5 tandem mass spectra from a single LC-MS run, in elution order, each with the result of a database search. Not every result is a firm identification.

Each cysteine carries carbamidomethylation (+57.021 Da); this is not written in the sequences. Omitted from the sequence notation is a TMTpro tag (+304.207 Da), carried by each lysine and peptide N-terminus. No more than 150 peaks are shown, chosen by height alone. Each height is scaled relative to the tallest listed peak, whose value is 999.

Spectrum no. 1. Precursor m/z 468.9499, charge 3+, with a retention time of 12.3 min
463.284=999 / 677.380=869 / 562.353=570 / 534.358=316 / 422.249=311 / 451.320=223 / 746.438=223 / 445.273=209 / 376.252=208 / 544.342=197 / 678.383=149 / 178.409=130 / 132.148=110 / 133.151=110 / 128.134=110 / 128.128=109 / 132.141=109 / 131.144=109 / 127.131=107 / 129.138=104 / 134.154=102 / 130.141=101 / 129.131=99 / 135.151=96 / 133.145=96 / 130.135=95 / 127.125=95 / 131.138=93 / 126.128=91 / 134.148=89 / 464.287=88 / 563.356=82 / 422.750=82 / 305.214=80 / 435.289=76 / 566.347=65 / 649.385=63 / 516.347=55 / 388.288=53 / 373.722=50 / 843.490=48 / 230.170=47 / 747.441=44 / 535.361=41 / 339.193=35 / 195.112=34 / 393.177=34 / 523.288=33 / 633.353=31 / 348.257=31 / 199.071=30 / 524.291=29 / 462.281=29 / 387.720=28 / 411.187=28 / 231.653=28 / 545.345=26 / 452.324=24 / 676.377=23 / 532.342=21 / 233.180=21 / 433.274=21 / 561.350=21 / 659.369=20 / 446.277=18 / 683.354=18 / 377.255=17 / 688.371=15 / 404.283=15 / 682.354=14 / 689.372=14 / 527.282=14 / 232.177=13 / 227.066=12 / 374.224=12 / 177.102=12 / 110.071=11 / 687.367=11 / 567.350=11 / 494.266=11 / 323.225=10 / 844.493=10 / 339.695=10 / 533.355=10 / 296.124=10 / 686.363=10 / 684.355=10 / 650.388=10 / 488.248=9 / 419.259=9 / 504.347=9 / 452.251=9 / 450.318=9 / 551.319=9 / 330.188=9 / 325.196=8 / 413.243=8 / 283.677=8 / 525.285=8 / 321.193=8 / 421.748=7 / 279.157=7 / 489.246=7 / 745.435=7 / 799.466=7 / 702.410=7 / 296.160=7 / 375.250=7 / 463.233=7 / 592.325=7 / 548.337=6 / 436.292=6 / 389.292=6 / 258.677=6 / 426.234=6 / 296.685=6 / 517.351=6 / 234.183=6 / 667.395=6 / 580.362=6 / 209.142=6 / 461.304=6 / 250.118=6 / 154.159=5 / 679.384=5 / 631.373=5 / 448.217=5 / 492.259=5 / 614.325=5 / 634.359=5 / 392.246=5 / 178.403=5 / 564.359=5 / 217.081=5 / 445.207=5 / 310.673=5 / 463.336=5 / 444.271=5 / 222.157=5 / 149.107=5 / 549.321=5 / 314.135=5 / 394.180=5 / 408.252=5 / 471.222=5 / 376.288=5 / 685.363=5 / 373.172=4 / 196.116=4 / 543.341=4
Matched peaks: y1 451.320, y2 566.347, y2++ 283.677, y3 649.385, y3++ 325.196, y4 746.438, y4++ 373.722, y5 843.490, y5++ 422.249, b1 376.252, b2 463.284, b3 562.353, y2-H2O 548.337, y2-NH3 549.321, y3-H2O 631.373, y5-H2O++ 413.243, b2-H2O 445.273, b3-H2O 544.342, a1 348.257, a2 435.289, a3 534.358, int PP 195.112, int T[Dehydrated]D 199.071, int PT[Dehydrated]D 296.124, int PPT[Dehydrated]D 393.177, whole tag 305.214, tag reporter 126.128, tag reporter 127.125, tag reporter 127.131, tag reporter 128.128, tag reporter 128.134, tag reporter 129.131, tag reporter 129.138, tag reporter 130.135, tag reporter 130.141, tag reporter 131.138, tag reporter 131.144, tag reporter 132.141, tag reporter 132.148, tag reporter 133.145, tag reporter 133.151, tag reporter 134.148, tag reporter 134.154, tag reporter 135.151, int PP 13C 196.116, y4++ 13C 374.224, b1 13C 377.255, int PPT[Dehydrated]D 13C 394.180, y5++ 13C 422.750, a2 13C 436.292, b2-H2O 13C 446.277, y1 13C 452.324, b2 13C 464.287, a3 13C 535.361, b3-H2O 13C 545.345, b3 13C 563.356, b3 13C2 564.359, y2 13C 567.350, y3 13C 650.388, y4 13C 747.441, y5 13C 844.493
Putative peptide: ASVPPT[Dehydrated]DK
Confidence: 0.90

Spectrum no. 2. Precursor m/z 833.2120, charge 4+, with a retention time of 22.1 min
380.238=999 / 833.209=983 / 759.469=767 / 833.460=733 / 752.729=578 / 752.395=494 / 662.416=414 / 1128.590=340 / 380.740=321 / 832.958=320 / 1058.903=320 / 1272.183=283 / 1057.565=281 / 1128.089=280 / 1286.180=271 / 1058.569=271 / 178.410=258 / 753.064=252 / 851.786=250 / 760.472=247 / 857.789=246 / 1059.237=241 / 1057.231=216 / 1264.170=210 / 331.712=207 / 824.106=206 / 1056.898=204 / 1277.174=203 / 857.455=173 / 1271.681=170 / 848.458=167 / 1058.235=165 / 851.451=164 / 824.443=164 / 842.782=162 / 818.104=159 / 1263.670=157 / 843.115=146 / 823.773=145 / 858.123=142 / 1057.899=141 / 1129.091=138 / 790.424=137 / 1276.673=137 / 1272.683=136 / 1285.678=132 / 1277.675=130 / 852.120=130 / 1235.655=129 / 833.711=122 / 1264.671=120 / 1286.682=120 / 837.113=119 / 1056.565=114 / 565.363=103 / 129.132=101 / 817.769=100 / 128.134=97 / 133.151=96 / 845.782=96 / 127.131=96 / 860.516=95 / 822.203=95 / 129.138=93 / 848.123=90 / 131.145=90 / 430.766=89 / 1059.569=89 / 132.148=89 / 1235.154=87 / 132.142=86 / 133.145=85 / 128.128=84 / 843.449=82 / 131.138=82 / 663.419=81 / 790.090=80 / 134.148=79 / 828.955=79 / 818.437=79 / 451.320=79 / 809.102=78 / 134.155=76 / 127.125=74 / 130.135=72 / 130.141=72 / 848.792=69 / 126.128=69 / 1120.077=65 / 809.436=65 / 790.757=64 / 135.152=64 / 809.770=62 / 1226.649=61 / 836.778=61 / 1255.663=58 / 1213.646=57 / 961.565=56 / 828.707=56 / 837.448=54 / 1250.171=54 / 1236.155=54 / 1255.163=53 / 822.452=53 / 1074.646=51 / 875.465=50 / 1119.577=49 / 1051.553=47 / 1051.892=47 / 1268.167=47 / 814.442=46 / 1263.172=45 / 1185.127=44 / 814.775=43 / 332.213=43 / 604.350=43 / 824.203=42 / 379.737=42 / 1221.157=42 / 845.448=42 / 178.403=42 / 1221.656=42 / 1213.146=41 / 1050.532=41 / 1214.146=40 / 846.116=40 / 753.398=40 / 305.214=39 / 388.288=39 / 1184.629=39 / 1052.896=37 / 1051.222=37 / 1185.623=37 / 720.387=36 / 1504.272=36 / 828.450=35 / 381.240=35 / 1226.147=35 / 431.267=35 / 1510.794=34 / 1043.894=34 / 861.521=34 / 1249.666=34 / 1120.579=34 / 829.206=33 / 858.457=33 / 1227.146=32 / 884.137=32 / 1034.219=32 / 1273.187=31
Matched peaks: y1 451.320, y2 565.363, y3 662.416, y3++ 331.712, y4 759.469, y4++ 380.238, y6 961.565, y7 1074.646, b6++ 430.766, b20++ 1128.089, b20+++ 752.395, b21++ 1184.629, b21+++ 790.090, b22++ 1235.154, b22+++ 823.773, b23++ 1285.678, b23+++ 857.455, b20-NH3++ 1119.577, b22-H2O++ 1226.147, b22-NH3++ 1226.649, b23-H2O++ 1276.673, parent-H2O++++ 828.450, parent-NH3++++ 828.707, parent++++ 832.958, whole tag 305.214, tag reporter 126.128, tag reporter 127.125, tag reporter 127.131, tag reporter 128.128, tag reporter 128.134, tag reporter 129.132, tag reporter 129.138, tag reporter 130.135, tag reporter 130.141, tag reporter 131.138, tag reporter 131.145, tag reporter 132.142, tag reporter 132.148, tag reporter 133.145, tag reporter 133.151, tag reporter 134.148, tag reporter 134.155, tag reporter 135.152, y3++ 13C 332.213, y4++ 13C 380.740, y4++ 13C2 381.240, b6++ 13C 431.267, y3 13C 663.419, b20+++ 13C 752.729, b20+++ 13C2 753.064, b20+++ 13C3 753.398, y4 13C 760.472, b21+++ 13C 790.424, b21+++ 13C2 790.757, b22+++ 13C 824.106, b22+++ 13C2 824.443, parent-NH3++++ 13C 828.955, parent-NH3++++ 13C2 829.206, parent++++ 13C 833.209, parent++++ 13C2 833.460, parent++++ 13C3 833.711, b23+++ 13C 857.789, b23+++ 13C2 858.123, b23+++ 13C3 858.457, b20-NH3++ 13C 1120.077, b20-NH3++ 13C2 1120.579, b20++ 13C 1128.590, b20++ 13C2 1129.091, b21++ 13C 1185.127, b21++ 13C2 1185.623, b22-NH3++ 13C 1227.146, b22++ 13C 1235.655, b22++ 13C2 1236.155, b23-H2O++ 13C 1277.174, b23-H2O++ 13C2 1277.675, b23++ 13C 1286.180, b23++ 13C2 1286.682
Putative peptide: SAGIARPEEGRPVVSGTGNDITTPPNK via the M+1 peak
Confidence: 0.90

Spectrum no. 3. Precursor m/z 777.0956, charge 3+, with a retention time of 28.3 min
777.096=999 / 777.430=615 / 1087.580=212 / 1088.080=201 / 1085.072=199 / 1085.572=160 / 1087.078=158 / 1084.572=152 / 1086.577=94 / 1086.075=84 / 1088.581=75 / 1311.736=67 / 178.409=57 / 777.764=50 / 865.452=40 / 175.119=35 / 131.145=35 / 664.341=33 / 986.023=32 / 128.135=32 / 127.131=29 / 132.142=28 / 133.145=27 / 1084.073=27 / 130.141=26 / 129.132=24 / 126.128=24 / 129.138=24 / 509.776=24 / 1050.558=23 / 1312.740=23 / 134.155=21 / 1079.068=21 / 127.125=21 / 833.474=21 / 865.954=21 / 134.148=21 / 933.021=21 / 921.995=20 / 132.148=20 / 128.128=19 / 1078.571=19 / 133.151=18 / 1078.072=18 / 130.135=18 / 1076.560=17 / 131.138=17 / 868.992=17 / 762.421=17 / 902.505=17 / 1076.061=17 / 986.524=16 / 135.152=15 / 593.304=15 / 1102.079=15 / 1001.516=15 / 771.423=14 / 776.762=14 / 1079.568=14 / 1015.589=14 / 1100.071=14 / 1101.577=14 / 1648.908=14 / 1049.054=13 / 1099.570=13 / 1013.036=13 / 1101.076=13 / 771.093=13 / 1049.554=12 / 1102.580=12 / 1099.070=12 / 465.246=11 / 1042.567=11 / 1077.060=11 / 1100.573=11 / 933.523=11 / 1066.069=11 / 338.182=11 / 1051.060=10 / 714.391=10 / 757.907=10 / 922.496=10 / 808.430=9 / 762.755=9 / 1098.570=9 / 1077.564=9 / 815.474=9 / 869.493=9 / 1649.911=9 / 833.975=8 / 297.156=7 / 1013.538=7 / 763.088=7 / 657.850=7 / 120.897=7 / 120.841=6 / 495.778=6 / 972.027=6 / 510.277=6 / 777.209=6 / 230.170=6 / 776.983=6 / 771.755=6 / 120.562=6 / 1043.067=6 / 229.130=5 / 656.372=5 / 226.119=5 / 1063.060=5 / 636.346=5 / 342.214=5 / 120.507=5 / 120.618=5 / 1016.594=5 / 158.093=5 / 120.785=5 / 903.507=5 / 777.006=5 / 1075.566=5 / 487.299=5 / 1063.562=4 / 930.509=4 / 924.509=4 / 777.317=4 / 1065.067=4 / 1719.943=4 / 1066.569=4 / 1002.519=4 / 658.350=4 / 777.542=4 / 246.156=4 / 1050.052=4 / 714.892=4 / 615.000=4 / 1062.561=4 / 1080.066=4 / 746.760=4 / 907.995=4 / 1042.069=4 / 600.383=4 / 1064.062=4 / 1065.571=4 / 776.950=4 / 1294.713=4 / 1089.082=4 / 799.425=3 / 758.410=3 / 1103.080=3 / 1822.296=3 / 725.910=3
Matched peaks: y1 175.119, y2 246.156, y4 487.299, y5 600.383, y7 815.474, y8 902.505, y9 1015.589, y12 1311.736, y12++ 656.372, y15++ 833.474, y16++ 868.992, y17++ 933.021, b1 465.246, b2 593.304, b3 664.341, b6++ 509.776, b9++ 657.850, b10++ 714.391, b11++ 757.907, b12++ 808.430, b13++ 865.452, b14++ 921.995, b15++ 986.023, b16++ 1042.567, y1-NH3 158.093, y2-NH3 229.130, y3-NH3 342.214, y12-NH3 1294.713, y13-NH3++ 725.910, y15-NH3 1648.908, y16-NH3 1719.943, y17-NH3++ 924.509, b6-NH3 1001.516, b7-NH3 1098.570, b12-H2O++ 799.425, a3 636.346, parent-H2O+++ 771.093, parent+++ 777.096, int PQ 226.119, int QAP 297.156, tag reporter 126.128, tag reporter 127.125, tag reporter 127.131, tag reporter 128.128, tag reporter 128.135, tag reporter 129.132, tag reporter 129.138, tag reporter 130.135, tag reporter 130.141, tag reporter 131.138, tag reporter 131.145, tag reporter 132.142, tag reporter 132.148, tag reporter 133.145, tag reporter 133.151, tag reporter 134.148, tag reporter 134.155, tag reporter 135.152, b6++ 13C 510.277, b9++ 13C 658.350, b10++ 13C 714.892, b11++ 13C 758.410, parent-H2O+++ 13C 771.423, parent-H2O+++ 13C2 771.755, parent+++ 13C 777.430, parent+++ 13C2 777.764, y15++ 13C 833.975, b13++ 13C 865.954, y16++ 13C 869.493, y8 13C 903.507, b14++ 13C 922.496, y17++ 13C 933.523, b15++ 13C 986.524, b6-NH3 13C 1002.519, y9 13C 1016.594, b16++ 13C 1043.067, y12 13C 1312.740, y15-NH3 13C 1649.911
Putative peptide: CQAPTRPQALSTNLQLAR
Confidence: 0.99

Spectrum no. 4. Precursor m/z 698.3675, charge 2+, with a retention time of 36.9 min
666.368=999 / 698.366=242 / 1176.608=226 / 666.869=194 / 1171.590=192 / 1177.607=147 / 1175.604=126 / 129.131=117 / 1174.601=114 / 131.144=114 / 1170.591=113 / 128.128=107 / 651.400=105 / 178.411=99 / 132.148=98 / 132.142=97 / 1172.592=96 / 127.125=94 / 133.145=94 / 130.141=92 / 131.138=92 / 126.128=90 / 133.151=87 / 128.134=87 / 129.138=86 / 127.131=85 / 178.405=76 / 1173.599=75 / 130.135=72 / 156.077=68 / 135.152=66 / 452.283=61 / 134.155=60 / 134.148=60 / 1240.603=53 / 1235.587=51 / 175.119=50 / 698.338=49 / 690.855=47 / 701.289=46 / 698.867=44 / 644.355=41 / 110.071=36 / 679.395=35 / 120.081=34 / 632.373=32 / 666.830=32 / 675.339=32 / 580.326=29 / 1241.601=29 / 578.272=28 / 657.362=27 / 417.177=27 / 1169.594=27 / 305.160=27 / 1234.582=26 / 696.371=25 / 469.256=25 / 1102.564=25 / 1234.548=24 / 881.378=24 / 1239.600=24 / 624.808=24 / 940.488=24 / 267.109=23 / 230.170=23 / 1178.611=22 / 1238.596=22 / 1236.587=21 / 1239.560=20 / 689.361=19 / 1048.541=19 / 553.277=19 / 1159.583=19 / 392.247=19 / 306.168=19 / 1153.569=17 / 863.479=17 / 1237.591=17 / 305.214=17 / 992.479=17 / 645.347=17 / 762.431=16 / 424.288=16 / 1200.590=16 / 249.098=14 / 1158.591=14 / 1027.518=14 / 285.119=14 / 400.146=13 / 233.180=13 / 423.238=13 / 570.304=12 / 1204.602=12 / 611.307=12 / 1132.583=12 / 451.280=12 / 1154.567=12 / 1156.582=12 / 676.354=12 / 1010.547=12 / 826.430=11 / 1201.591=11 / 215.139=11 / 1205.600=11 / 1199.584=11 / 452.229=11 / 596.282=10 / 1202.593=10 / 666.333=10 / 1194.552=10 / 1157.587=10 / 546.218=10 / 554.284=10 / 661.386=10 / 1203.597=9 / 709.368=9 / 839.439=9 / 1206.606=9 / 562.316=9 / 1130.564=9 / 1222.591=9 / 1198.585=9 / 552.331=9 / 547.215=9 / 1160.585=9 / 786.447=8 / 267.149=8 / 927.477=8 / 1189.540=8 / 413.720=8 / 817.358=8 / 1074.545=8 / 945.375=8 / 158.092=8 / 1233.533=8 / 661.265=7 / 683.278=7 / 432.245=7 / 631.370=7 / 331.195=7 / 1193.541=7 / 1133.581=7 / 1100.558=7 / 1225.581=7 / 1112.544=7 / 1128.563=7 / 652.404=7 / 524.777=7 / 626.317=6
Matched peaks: y1 175.119, y3 469.256, y4 570.304, b1 392.247, b3 580.326, b4 679.395, b5 826.430, b6 927.477, b7 1074.545, y1-NH3 158.092, y2-NH3 305.160, y4-NH3 553.277, y7-CH4SO 839.439, y8-CH4SO 940.488, b3-H2O 562.316, b4-H2O 661.386, b5-CH4SO 762.431, b6-CH4SO 863.479, b7-CH4SO 1010.547, a3 552.331, a4 651.400, parent-CH4SO++ 666.368, parent-H2O++ 689.361, parent++ 698.366, immonium F 120.081, whole tag 305.214, tag reporter 126.128, tag reporter 127.125, tag reporter 127.131, tag reporter 128.128, tag reporter 128.134, tag reporter 129.131, tag reporter 129.138, tag reporter 130.135, tag reporter 130.141, tag reporter 131.138, tag reporter 131.144, tag reporter 132.142, tag reporter 132.148, tag reporter 133.145, tag reporter 133.151, tag reporter 134.148, tag reporter 134.155, tag reporter 135.152, y4-NH3 13C 554.284, a4 13C 652.404, parent-CH4SO++ 13C 666.869, parent++ 13C 698.867
Putative peptide: STSVM[Oxidation]TFFR
Confidence: 0.90

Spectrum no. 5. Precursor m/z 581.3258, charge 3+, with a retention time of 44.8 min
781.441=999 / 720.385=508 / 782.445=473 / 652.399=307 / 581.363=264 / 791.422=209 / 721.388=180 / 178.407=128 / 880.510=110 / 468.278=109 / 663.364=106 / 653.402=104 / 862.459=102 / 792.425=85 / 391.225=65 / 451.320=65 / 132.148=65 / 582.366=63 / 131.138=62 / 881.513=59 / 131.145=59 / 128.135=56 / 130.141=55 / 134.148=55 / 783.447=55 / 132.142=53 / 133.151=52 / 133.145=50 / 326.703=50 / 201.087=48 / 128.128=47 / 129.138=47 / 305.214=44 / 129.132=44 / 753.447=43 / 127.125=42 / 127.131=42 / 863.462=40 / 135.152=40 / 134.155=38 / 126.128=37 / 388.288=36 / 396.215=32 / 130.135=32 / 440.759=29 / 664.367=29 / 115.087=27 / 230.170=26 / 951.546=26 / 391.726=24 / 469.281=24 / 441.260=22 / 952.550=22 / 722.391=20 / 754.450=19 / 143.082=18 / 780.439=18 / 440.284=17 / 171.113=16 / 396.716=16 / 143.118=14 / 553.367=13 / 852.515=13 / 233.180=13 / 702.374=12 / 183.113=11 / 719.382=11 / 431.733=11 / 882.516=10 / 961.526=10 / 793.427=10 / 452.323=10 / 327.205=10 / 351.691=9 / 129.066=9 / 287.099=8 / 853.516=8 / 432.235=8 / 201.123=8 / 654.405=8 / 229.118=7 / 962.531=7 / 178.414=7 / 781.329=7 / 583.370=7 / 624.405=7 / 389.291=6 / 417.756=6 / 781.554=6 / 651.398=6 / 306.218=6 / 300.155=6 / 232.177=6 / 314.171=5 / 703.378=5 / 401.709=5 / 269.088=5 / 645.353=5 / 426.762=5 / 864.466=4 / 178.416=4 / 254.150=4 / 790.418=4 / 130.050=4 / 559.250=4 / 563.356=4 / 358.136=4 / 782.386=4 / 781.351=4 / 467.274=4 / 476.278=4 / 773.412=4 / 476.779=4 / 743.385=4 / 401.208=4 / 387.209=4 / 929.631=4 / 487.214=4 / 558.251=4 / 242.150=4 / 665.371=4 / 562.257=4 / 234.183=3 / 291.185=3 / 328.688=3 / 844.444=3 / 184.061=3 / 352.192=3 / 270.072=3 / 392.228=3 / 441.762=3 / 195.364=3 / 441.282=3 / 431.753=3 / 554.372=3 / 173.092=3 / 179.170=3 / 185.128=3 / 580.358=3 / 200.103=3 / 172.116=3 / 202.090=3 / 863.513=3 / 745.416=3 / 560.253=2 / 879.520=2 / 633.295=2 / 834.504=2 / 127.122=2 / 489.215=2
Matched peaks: y1 451.320, y3 663.364, y4 720.385, y5 791.422, y5++ 396.215, y6 862.459, y6++ 431.733, y7 961.526, b1 468.278, b3 652.399, b4 781.441, b5 880.510, b6 951.546, y3-H2O 645.353, y4-H2O 702.374, y4-H2O++ 351.691, y5-H2O 773.412, y5-H2O++ 387.209, y6-H2O 844.444, b2-H2O 563.356, a1 440.284, a2 553.367, a3 624.405, a4 753.447, a5 852.515, int AA-CO 115.087, int AG 129.066, int AA 143.082, int VA-CO 143.118, int VA 171.113, int AE-CO 173.092, int LA 185.128, int AAG 200.103, int AE 201.087, int EV-CO 201.123, int EV 229.118, int VAA 242.150, int GD[Dehydrated]D 270.072, int AEV 300.155, int LAE 314.171, whole tag 305.214, tag reporter 126.128, tag reporter 127.122, tag reporter 127.125, tag reporter 127.131, tag reporter 128.128, tag reporter 128.135, tag reporter 129.132, tag reporter 129.138, tag reporter 130.135, tag reporter 130.141, tag reporter 131.138, tag reporter 131.145, tag reporter 132.142, tag reporter 132.148, tag reporter 133.145, tag reporter 133.151, tag reporter 134.148, tag reporter 134.155, tag reporter 135.152, int VA 13C 172.116, int AE 13C 202.090, whole tag 13C 306.218, y4-H2O++ 13C 352.192, y5++ 13C 396.716, y6++ 13C 432.235, y1 13C 452.323, b1 13C 469.281, a2 13C 554.372, b3 13C 653.402, b3 13C2 654.405, y3 13C 664.367, y3 13C2 665.371, y4-H2O 13C 703.378, y4 13C 721.388, y4 13C2 722.391, a4 13C 754.450, b4 13C 782.445, b4 13C2 783.447, y5 13C 792.425, y5 13C2 793.427, a5 13C 853.516, y6 13C 863.462, y6 13C2 864.466, b5 13C 881.513, b5 13C2 882.516, b6 13C 952.550, y7 13C 962.531
Putative peptide: YLAEVAAGD[Dehydrated]DK
Confidence: 0.45
Close rivals: YLAEVAAGDD[Dehydrated]K (prob. 0.45)

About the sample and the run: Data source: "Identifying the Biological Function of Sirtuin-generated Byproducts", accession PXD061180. Organism: Homo sapiens. Experimental condition: strain: HCT116; material: cell lysate; extract: soluble fraction after 48-58 °C heat gradient; multiplexed treatments: water control, O-acetyl-ADP-ribose, ADP-ribose, nicotinamide, NAD, AMP (1 mM each). The protein sample was treated with trypsin for digestion. Fragmentation: HCD; instrument: Orbitrap Fusion Lumos.